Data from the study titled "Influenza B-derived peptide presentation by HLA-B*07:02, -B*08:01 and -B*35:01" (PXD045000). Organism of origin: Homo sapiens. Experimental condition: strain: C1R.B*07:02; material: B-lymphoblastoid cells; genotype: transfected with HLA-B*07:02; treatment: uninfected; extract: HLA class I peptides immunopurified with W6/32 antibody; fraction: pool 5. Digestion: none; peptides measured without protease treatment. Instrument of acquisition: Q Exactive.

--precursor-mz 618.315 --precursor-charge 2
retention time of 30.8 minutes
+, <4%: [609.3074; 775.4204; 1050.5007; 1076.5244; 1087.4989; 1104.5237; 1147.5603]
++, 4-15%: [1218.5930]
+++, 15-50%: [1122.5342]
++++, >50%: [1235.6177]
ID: APYERRAMEL (60%)
Peak annotations: 775.4204 -> y6 | 1104.5237 -> b9 | 1050.5007 -> y8-NH3 | 1147.5603 -> y9-NH3 | 1087.4989 -> b9-NH3 | 1076.5244 -> a9 | 609.3074 -> p-H2O++ | 1235.6177 -> p